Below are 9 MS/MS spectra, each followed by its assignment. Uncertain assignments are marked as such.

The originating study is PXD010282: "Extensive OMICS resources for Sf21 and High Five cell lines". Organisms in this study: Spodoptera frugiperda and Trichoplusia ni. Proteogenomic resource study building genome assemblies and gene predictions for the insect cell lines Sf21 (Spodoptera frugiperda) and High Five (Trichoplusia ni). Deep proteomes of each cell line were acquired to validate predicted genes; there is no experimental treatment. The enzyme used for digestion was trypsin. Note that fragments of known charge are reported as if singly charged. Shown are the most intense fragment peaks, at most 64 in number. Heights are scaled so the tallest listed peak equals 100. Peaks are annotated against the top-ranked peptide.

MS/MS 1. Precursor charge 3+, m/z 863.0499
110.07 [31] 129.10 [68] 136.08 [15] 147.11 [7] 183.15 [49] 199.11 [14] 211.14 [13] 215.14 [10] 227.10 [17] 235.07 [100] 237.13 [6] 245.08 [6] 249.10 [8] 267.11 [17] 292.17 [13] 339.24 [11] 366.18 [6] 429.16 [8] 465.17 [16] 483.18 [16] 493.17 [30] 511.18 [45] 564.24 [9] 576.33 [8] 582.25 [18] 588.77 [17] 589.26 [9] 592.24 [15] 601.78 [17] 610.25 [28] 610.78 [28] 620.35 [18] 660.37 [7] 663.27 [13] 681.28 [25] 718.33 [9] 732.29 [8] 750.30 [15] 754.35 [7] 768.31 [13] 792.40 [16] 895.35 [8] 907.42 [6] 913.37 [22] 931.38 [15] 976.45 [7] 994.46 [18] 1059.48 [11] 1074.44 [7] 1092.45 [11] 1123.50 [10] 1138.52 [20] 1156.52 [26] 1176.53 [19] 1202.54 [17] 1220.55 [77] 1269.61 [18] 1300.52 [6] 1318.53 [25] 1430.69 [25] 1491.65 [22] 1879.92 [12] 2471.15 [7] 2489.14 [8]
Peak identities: 1220.55 (y11-98), 129.10 (y1-18), 183.15 (internal-PI-28), 511.18 (b4), 110.07 (imm H), 493.17 (b4-18), 610.25 (b5), 610.78 (y11-98^2), 1156.52 (b10), 1430.69 (y13-98), 1318.53 (y11), 681.28 (b6), 913.37 (b8-18), 1138.52 (b10-18), 582.25 (a5), 1269.61 (b11), 994.46 (y9-98), 620.35 (y5-98), 267.11 (internal-EH), 227.10 (internal-PE), 483.18 (a4), 792.40 (y7-98), 592.24 (b5-18), 136.08 (imm Y), 931.38 (b8), 750.30 (b7-18), 199.11 (internal-PE-28), 768.31 (b7), 211.14 (internal-PI), 292.17 (internal-YK), 663.27 (b6-18), 1879.92 (y17-98), 339.24 (internal-KPI), 1059.48 (b9), 1123.50 (y10-98), 718.33 (y5), 429.16 (internal-PESD), 249.10 (internal-EH-18), 147.11 (y1), 237.13 (internal-HV), 245.08 (b2), 366.18 (internal-EHV), 1300.52 (y11-18), 907.42 (y8-98)
Plausible peptides:
#1 EDEHVASYKPIPESDGDFRTS(+79.97)K: toss-up
#2 EDEHVASYKPIPESDGDFRT(+79.97)SK: long shot

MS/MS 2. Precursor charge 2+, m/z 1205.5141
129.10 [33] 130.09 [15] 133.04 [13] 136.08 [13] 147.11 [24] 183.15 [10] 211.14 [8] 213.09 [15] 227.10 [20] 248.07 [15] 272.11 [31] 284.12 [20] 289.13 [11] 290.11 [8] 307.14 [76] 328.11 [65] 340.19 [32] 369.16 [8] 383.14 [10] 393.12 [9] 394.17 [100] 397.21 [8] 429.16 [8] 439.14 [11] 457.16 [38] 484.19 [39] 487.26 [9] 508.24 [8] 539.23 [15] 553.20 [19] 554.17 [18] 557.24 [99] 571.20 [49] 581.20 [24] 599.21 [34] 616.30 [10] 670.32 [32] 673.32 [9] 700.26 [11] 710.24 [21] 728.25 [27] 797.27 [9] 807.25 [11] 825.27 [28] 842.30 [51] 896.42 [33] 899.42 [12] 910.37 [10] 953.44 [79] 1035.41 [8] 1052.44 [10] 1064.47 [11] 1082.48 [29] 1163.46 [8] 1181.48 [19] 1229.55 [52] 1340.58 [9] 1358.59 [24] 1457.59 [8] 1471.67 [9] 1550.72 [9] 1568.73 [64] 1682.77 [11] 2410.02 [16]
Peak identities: 394.17 (y3), 557.24 (y4), 953.44 (y8), 307.14 (y2), 328.11 (internal-PDD), 1568.73 (y13), 1229.55 (y10), 842.30 (b7), 571.20 (internal-PDDEN), 484.19 (b4), 457.16 (internal-PDDE), 599.21 (b5), 896.42 (y7), 129.10 (y1-18), 670.32 (y5), 340.19 (internal-PLE), 272.11 (b2), 1082.48 (y9), 825.27 (b7-17), 728.25 (b6), 1358.59 (y11), 147.11 (y1), 581.20 (b5-18), 710.24 (b6-18), 284.12 (internal-EGP), 227.10 (internal-PE), 1181.48 (b10), 2410.02 (p), 213.09 (internal-PD), 248.07 (internal-SC(+57.02)), 130.09 (y1-17), 539.23 (y4-18), 136.08 (imm Y), 133.04 (imm C(cam)), 1064.47 (y9-18), 289.13 (y2-18), 700.26 (a6), 1682.77 (y14), 1052.44 (b9), 183.15 (internal-PL-28), 616.30 (internal-PLEFE), 487.26 (internal-PLEF), 673.32 (internal-PLEFEG), 1340.58 (y11-18), 1471.67 (y12), 1550.72 (y13-18), 211.14 (internal-PL), 369.16 (b3), 1457.59 (b12), 1035.41 (b9-17), 1163.46 (b10-18), 397.21 (internal-GPEI), 290.11 (y2-17)
Plausible peptides:
#1 C(+39.99)KPDDENPLEFEGPEIYSC(+57.02)K: likely

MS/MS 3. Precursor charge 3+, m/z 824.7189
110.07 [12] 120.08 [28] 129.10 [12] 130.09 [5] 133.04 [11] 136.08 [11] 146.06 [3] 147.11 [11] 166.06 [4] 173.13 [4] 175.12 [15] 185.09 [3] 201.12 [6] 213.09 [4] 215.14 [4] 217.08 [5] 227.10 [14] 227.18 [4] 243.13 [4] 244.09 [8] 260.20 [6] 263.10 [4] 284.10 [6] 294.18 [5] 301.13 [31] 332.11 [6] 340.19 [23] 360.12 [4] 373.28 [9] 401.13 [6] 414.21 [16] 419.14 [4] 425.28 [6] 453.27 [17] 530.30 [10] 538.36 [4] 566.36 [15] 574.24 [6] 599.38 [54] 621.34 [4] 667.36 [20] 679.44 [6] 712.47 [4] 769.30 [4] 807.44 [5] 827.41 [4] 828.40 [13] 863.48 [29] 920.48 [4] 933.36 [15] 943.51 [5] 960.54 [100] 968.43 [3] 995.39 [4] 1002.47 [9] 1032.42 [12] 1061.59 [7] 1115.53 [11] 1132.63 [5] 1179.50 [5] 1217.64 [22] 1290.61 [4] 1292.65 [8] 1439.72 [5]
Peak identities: 960.54 (y9), 301.13 (b2), 863.48 (y8), 120.08 (imm F), 667.36 (y6), 414.21 (b3), 175.12 (y1), 933.36 (b7), 110.07 (imm H), 1032.42 (b8), 133.04 (imm C(cam)), 136.08 (imm Y), 530.30 (y5), 1292.65 (y12), 1061.59 (y10), 574.24 (b4), 1179.50 (b9), 294.18 (internal-PPV), 1132.63 (y11), 943.51 (y9-17), 1439.72 (y13), 360.12 (internal-PDM(+15.99)), 213.09 (internal-PD), 185.09 (internal-PD-28), 968.43 (b8-64)
Plausible peptides:
#1 YHLC(+57.02)PDM(+15.99)VFC(+57.02)ATPPVHGNLAR at M+1: near certain
Intensity explained: 52%
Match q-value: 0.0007
Stretches of unproven order: Y1-H2, P5-M7, P14-V15, G17-A20

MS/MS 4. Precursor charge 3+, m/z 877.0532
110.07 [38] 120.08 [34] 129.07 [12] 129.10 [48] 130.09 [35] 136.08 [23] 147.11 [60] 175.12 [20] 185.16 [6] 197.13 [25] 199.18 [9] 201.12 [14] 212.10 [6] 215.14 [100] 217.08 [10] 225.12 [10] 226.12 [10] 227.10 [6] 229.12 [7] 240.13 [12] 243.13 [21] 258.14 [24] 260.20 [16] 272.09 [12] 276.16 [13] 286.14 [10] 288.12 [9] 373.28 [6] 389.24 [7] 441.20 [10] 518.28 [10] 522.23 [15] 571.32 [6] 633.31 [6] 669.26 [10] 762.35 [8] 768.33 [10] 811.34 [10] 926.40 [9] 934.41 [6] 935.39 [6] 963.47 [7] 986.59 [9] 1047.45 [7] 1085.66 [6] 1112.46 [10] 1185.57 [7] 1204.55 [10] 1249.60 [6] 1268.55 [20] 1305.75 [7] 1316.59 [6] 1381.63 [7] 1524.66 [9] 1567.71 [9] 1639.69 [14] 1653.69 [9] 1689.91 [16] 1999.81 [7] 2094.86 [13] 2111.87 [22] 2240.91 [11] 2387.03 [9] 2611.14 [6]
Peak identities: -
Plausible peptides: unassigned

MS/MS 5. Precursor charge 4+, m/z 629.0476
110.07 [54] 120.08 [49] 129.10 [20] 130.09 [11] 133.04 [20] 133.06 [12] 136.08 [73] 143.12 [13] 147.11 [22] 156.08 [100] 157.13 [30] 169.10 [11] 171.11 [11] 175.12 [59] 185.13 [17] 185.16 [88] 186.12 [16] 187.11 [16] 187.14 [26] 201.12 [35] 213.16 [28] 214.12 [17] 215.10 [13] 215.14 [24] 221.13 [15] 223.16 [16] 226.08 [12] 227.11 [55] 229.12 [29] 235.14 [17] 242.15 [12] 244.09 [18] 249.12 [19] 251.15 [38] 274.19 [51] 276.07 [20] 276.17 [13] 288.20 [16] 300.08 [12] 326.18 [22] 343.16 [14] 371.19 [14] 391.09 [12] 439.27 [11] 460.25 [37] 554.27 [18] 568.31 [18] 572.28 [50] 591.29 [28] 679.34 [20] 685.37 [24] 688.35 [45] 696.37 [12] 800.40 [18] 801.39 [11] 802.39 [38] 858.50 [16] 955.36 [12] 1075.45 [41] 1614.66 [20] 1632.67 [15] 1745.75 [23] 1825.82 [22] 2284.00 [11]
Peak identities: 185.16 (a2), 136.08 (imm Y), 175.12 (y1), 274.19 (y2), 688.35 (y6), 802.39 (y8), 460.25 (y4), 213.16 (b2), 591.29 (y5), 1745.75 (y16), 1825.82 (b17), 1614.66 (y15-18), 1632.67 (y15), 343.16 (internal-VEN), 955.36 (y9), 2284.00 (y21-17)
Plausible peptides:
#1 IVENVNVIIATYNDDGGPMGEVR + a calcium ion in place of two protons (+37.947 Da) (site open): toss-up

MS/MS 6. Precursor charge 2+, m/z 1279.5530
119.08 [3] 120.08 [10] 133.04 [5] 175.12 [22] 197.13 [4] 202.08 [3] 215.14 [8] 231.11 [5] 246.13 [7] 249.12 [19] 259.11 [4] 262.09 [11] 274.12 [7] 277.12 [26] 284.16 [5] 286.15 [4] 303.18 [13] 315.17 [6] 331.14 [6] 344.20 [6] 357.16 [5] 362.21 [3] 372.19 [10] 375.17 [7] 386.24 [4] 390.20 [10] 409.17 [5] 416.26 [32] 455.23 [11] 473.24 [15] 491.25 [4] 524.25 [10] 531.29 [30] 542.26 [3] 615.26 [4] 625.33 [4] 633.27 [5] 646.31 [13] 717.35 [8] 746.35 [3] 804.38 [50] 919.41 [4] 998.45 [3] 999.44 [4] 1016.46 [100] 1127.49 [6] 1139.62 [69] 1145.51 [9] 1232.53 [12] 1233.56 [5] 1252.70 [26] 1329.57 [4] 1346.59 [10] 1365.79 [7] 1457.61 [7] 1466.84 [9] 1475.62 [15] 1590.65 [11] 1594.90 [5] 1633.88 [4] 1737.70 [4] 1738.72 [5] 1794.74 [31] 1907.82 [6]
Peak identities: 1016.46 (y9), 804.38 (y7), 416.26 (y3), 1794.74 (y16), 531.29 (y4), 277.12 (b2), 175.12 (y1), 249.12 (a2), 473.24 (b4-18), 1475.62 (y13), 646.31 (y5), 303.18 (y2), 1232.53 (y11), 262.09 (internal-TC(+57.02)), 1590.65 (y14), 120.08 (imm F), 1346.59 (y12), 390.20 (b3), 372.19 (b3-18), 1145.51 (y10), 215.14 (internal-LT), 717.35 (y6), 1457.61 (y13-18), 375.17 (internal-LTC(+57.02)), 246.13 (internal-C(+57.02)L-28), 274.12 (internal-C(+57.02)L), 1907.82 (y17), 1127.49 (y10-18), 331.14 (internal-C(+57.02)LG), 133.04 (imm C(cam)), 357.16 (internal-LTC(+57.02)-18), 633.27 (b5-18), 259.11 (b2-18), 197.13 (internal-LT-18), 491.25 (b4), 286.15 (y2-17), 999.44 (y9-17), 1329.57 (y12-17), 919.41 (y8), 202.08 (internal-NS), 362.21 (a3), 998.45 (y9-18), 746.35 (b6-18)
Plausible peptides:
#1 EFLTC(+57.02)LGFDENSEPDSADDIQR: likely

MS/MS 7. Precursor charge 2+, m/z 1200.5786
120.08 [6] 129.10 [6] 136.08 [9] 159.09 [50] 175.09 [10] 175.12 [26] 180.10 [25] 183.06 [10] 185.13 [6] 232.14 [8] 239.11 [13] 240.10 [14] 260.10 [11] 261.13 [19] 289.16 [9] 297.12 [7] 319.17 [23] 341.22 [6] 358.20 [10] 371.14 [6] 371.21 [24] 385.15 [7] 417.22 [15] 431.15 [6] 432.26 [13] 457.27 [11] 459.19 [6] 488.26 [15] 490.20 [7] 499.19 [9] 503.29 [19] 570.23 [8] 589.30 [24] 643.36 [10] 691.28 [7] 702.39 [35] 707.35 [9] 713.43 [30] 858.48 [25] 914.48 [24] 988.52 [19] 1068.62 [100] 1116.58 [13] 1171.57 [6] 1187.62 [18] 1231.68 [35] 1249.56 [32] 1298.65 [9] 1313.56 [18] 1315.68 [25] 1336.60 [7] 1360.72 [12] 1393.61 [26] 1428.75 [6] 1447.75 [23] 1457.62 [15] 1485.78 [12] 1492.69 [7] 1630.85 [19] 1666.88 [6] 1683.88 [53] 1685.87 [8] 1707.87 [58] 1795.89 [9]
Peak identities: 1068.62 (y10), 1707.87 (y15), 702.39 (y6), 1231.68 (y11), 175.12 (y1), 858.48 (y8), 589.30 (y5), 1447.75 (y13), 261.13 (b2), 488.26 (y4), 417.22 (y3), 1360.72 (y12), 289.16 (y2), 136.08 (imm Y), 490.20 (b4), 691.28 (b6), 431.15 (internal-NDNS)
Plausible peptides:
#1 IM(+15.99)NDNSPYSEYPLGVLTAQNR at M+2: near certain
Intensity explained: 38%
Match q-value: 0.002
Stretches of unproven order: I1-M2, N3-D4, N5-S6, P7-Y8, P12-L13, G14-V15

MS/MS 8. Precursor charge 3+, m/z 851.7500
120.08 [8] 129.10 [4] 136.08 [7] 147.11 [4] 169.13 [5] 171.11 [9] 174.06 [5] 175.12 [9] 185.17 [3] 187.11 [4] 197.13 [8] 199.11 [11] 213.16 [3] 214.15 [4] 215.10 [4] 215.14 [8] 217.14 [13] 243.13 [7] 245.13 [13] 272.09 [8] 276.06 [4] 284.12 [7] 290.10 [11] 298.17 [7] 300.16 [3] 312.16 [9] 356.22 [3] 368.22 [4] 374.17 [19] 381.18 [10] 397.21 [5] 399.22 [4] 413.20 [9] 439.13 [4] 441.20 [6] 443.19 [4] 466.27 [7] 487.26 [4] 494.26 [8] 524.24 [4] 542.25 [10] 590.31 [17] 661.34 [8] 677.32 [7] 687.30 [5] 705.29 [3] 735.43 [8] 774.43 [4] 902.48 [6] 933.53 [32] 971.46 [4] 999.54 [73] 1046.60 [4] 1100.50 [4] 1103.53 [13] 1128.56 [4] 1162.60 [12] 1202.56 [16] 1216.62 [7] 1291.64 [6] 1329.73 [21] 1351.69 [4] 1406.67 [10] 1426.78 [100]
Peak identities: 1426.78 (y13), 933.53 (y8), 1329.73 (y12), 290.10 (b3), 381.18 (internal-PPGE), 175.12 (y1), 494.26 (internal-PPGEL), 735.43 (y6), 272.09 (b3-18), 298.17 (internal-SLP), 136.08 (imm Y), 284.12 (internal-PGE), 397.21 (internal-PGEL), 368.22 (y6^2), 439.13 (internal-DC(+57.02)Y), 300.16 (internal-GEL)
Plausible peptides:
#1 SSDVDC(+57.02)YVSLPPGELPTPQHVVR at M+1: very likely
Intensity explained: 38%
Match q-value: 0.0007
Stretches of unproven order: S1-D3, V4-L10, P12-L15, P16-T17, P18-V22

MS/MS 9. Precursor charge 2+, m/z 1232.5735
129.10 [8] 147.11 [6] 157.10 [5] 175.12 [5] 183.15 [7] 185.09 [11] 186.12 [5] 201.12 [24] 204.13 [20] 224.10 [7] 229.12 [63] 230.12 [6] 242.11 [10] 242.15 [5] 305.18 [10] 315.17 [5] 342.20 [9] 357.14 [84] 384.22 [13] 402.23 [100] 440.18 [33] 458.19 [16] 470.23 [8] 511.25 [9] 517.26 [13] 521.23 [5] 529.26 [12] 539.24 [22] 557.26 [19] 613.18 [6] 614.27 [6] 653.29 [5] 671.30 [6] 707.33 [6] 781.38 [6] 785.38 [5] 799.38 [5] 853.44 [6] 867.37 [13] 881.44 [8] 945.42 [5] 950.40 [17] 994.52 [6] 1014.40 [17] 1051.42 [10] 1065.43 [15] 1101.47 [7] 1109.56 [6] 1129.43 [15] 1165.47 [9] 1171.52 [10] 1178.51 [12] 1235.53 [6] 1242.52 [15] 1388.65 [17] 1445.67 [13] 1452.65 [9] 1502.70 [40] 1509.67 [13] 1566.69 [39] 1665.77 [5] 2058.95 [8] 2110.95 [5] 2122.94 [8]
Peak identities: 402.23 (y4), 357.14 (internal-PSGD), 229.12 (b2), 1502.70 (y14-64), 1566.69 (y14), 201.12 (a2), 204.13 (y2), 557.26 (internal-PSGDTV), 1388.65 (y12-64), 1014.40 (y8), 950.40 (y8-64), 458.19 (internal-PSGDT), 1129.43 (y9), 1242.52 (y10), 1065.43 (y9-64), 867.37 (y7), 1509.67 (y13), 1445.67 (y13-64), 517.26 (y5), 384.22 (y4-18), 1178.51 (y10-64), 185.09 (internal-PS), 305.18 (y3), 242.11 (internal-PSG), 1452.65 (y12), 342.20 (b3), 2058.95 (y20-64), 129.10 (y1-18), 2122.94 (y20), 224.10 (internal-PSG-18), 613.18 (internal-DM(+15.99)C(+57.02)W(+3.99)), 781.38 (b8-18), 707.33 (y6), 147.11 (y1), 799.38 (b8), 315.17 (internal-TVGG), 1665.77 (y15), 157.10 (internal-VG), 186.12 (y2-18)
Plausible peptides:
#1 VELPSGDTVGGPILDM(+15.99)C(+57.02)W(+3.99)DPTGK: very likely
Intensity explained: 77%
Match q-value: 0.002
Stretches of unproven order: V1-E2, P4-T8, P12-I13